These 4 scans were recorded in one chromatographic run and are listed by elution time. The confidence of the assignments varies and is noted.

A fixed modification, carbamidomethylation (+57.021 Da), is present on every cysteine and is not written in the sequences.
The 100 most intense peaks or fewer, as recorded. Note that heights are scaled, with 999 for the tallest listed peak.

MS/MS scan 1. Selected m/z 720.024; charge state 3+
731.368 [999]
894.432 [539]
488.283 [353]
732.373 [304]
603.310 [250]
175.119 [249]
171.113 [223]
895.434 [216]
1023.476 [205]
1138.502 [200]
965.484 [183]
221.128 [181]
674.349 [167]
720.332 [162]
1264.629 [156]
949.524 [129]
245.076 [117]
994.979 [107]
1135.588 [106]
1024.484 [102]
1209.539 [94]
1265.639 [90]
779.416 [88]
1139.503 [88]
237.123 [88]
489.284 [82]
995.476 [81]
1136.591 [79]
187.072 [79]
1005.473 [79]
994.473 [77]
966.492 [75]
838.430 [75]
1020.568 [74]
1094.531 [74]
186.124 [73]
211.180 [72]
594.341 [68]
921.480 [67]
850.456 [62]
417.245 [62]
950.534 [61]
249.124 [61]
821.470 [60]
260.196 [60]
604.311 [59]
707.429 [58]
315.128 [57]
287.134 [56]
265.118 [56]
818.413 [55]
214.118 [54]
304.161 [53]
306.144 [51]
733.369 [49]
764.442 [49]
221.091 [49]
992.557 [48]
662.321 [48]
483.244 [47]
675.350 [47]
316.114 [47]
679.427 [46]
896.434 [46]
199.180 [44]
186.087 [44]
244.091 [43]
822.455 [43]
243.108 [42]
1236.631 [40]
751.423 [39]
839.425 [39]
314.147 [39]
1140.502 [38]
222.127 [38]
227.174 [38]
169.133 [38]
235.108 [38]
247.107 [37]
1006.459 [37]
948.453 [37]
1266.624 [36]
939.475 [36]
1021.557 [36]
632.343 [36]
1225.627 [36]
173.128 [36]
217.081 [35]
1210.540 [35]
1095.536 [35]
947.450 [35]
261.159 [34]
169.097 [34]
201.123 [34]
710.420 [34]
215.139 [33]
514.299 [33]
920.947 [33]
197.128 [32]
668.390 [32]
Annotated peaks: -
Proposed sequence: unknown
Observed mass: 2157.050 Da

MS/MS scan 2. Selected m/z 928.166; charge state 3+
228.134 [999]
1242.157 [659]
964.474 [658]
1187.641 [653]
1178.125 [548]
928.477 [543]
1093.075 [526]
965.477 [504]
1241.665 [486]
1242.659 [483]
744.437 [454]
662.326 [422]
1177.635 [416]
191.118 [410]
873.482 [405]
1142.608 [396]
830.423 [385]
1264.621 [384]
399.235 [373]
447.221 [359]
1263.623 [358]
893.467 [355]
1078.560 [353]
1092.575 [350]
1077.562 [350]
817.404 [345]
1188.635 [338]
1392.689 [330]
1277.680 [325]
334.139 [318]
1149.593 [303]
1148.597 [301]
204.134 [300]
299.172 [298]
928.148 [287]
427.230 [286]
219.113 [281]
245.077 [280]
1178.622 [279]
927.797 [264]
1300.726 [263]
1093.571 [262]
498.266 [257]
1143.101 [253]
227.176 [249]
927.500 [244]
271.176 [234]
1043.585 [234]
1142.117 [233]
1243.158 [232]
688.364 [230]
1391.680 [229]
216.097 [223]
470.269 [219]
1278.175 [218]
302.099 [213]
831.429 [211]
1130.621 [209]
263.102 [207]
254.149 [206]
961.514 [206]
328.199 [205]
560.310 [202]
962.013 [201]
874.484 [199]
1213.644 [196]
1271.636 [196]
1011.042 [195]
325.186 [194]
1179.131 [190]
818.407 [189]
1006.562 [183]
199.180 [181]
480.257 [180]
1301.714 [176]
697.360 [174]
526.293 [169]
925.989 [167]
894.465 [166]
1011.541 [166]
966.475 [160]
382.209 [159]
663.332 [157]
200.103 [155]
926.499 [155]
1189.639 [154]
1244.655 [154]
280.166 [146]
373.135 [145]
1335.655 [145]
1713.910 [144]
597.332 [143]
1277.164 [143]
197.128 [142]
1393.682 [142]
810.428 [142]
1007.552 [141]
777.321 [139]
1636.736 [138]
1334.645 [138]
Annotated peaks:
744.437,y7
873.482,y8
1043.585,y10
1130.621,y11
1187.641,y12
1300.726,y13
1713.910,y17
925.989,y18 2+
961.514,y19 2+
1011.042,y20 2+
1092.575,y21 2+
1142.117,y22 2+
1177.635,y23 2+
1241.665,y25 2+
1277.164,y26 2+
228.134,b3
299.172,b4
427.230,b6
498.266,b7
597.332,b8
480.257,b7-H2O
817.404,b18-NH3 2+
271.176,a4
399.235,a6
470.269,a7
927.500,parent 3+
200.103,int. AGA
874.484,y8 isotope
962.013,y19 2+ isotope
1011.541,y20 2+ isotope
1093.075,y21 2+ isotope
1093.571,y21 2+ 2nd isotope
1188.635,y12 isotope
1189.639,y12 2nd isotope
1242.157,y25 2+ isotope
1242.659,y25 2+ 2nd isotope
1243.158,y25 2+ 3rd isotope
Proposed sequence: GGLAGAAVYVAHDQGLLGSGIEGAEALRK as its M+2 isotope - very high
Calculated mass: 2779.4617 Da
Observed mass: 2781.476 Da (M+2 peak)

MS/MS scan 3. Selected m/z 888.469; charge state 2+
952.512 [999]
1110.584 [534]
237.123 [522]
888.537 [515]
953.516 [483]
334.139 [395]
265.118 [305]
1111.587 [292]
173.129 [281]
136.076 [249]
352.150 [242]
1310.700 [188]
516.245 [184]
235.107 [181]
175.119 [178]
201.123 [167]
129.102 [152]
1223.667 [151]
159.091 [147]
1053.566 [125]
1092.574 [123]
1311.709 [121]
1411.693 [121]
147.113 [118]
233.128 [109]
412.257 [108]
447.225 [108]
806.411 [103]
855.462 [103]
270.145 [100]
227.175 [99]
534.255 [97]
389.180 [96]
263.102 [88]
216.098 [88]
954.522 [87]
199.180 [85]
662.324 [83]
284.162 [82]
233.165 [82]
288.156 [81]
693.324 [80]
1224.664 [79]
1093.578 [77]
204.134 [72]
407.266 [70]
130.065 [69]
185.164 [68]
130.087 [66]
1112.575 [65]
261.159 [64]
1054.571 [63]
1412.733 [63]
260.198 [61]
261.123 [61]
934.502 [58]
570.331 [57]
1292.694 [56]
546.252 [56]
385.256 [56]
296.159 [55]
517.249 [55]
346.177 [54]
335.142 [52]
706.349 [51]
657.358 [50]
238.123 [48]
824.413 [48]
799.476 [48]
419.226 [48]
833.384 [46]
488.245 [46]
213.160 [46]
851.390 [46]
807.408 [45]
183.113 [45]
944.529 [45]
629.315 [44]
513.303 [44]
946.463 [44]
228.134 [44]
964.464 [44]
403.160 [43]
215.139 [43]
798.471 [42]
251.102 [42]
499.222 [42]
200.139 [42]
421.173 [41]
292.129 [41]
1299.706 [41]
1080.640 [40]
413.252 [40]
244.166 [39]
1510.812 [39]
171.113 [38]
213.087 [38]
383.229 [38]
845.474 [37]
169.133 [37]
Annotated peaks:
147.113,y1
260.198,y2
407.266,y3
570.331,y4
657.358,y5
855.462,y7
952.512,y8
1053.566,y9
1110.584,y10
1223.667,y11
1310.700,y12
1510.812,y14
265.118,b2
352.150,b3
129.102,y1-H2O
130.087,y1-NH3
934.502,y8-H2O
1092.574,y10-H2O
1292.694,y12-H2O
334.139,b3-H2O
447.225,b4-H2O
534.255,b5-H2O
237.123,a2
171.113,int. IG
173.129,int. SL-CO
183.113,int. SL-H2O
201.123,int. SL
233.165,int. FL-CO
251.102,int. YS
261.159,int. FL
270.145,int. SLS-H2O
288.156,int. SLS
296.159,int. TPP
499.222,int. TSYF
546.252,int. PPTSY
693.324,int. PPTSYF
136.076,imm. Y
335.142,b3-H2O isotope
953.516,y8 isotope
954.522,y8 2nd isotope
1054.571,y9 isotope
1093.578,y10-H2O isotope
1111.587,y10 isotope
1224.664,y11 isotope
1311.709,y12 isotope
Proposed sequence: TYSLSIGTPPTSYFLK as its M+1 isotope - very high
Calculated mass: 1773.9189 Da
Observed mass: 1774.923 Da (M+1 peak)

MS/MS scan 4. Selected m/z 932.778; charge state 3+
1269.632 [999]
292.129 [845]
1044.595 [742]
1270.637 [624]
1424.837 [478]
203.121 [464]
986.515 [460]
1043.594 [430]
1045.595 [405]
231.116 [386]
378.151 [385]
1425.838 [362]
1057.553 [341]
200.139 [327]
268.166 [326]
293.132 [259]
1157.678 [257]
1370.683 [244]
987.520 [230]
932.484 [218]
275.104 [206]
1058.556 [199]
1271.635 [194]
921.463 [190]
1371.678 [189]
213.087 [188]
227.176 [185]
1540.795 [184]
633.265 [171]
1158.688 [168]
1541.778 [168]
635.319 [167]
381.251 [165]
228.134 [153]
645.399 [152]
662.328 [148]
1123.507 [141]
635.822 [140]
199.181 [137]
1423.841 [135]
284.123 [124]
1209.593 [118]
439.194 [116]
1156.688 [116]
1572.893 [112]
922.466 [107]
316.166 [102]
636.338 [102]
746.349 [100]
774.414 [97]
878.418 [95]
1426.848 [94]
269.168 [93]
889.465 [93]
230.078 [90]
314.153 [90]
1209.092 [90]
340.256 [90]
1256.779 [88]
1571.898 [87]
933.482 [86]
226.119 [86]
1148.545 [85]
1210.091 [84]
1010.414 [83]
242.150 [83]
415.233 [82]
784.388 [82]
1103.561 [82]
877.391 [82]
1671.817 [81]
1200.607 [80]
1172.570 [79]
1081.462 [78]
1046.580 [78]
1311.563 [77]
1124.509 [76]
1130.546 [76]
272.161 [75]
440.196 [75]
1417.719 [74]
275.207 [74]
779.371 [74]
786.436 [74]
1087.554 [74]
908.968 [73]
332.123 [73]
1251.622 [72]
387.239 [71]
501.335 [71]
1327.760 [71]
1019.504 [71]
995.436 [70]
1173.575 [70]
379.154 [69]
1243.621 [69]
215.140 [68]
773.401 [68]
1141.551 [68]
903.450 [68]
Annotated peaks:
275.207,y2
645.399,y6
889.465,y8
986.515,y9
1057.553,y10
1172.570,y11
1269.632,y12
635.319,y12 2+
1370.683,y13
1540.795,y15
1671.817,y16
1209.092,y22 2+
231.116,b2
378.151,b3
1010.414,b8
1123.507,b9
1311.563,b11
1251.622,y12-H2O
314.153,b3-CH4SO
203.121,a2
242.150,int. AGI
272.161,int. GLT
284.123,int. PDA
633.265,int. PSWFD
746.349,int. PSWFDL
379.154,b3 isotope
635.822,y12 2+ isotope
987.520,y9 isotope
1058.556,y10 isotope
1124.509,b9 isotope
1173.575,y11 isotope
1209.593,y22 2+ isotope
1210.091,y22 2+ 2nd isotope
1270.637,y12 isotope
1271.635,y12 2nd isotope
1371.678,y13 isotope
Proposed sequence: MVM(+15.99)PSWFDLMGLTPDAPEDEAGIKK as its M+2 isotope - very high
Calculated mass: 2793.3064 Da
Observed mass: 2795.312 Da (M+2 peak)

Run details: Material from Taeniopygia guttata was analysed. Enzymatic digestion was performed using trypsin. The peptide ions were fragmented by HCD; the mass spectrometer was Q Exactive.